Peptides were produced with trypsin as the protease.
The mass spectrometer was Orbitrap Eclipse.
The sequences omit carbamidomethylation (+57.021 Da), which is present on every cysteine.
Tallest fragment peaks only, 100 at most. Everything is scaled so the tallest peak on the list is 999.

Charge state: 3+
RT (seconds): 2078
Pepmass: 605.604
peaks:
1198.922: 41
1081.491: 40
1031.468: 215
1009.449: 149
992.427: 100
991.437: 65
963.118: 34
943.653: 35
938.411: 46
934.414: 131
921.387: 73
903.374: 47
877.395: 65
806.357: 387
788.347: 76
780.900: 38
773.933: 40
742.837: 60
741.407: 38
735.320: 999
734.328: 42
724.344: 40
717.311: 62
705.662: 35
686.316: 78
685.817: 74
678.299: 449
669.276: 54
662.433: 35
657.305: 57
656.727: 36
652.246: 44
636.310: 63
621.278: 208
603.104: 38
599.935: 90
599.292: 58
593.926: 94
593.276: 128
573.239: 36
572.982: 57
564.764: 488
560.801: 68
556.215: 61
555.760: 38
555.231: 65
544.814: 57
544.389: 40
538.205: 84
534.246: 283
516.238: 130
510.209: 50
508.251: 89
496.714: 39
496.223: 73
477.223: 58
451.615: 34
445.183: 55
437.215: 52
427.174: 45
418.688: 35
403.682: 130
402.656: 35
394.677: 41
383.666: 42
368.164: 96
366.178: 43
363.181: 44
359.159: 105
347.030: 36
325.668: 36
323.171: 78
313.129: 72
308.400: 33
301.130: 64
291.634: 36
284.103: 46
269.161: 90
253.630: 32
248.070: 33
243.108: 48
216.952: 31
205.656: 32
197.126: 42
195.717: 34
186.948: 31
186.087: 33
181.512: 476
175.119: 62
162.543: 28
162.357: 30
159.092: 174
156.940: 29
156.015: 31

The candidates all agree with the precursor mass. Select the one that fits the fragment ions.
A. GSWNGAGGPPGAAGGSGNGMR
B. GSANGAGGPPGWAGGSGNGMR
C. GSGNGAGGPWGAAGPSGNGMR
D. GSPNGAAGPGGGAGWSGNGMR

Pick A, GSWNGAGGPPGAAGGSGNGMR.

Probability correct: 0.99
Ions assigned: 159.092: W immonium; 175.119: y1; 186.087: int GAG; 243.108: int NGA; 301.130: int WN; 313.129: b3-H2O; 323.171: int PPGA; 359.159: y8-H2O++; 363.181: y3; 368.164: y8++; 394.677: y9-H2O++; 403.682: y9++; 427.174: b4-H2O; 445.183: b4; 477.223: y4; 516.238: y12++; 534.246: y5; 555.231: b6-H2O; 555.760: y13-H2O++; 556.215: b6-NH3; 564.764: y13++; 573.239: b6; 593.276: y14++; 599.935: parent-NH3+++; 621.278: y6; 657.305: y16++; 669.276: b8-H2O; 678.299: y7; 685.817: y17++; 686.316: y17++ isotope; 717.311: y8-H2O; 734.328: y18-NH3++; 735.320: y8; 742.837: y18++; 788.347: y9-H2O; 806.357: y9; 877.395: y10; 921.387: b11-NH3; 934.414: y11; 938.411: b11; 991.437: b12-H2O; 992.427: b12-NH3; 1009.449: b12; 1031.468: y12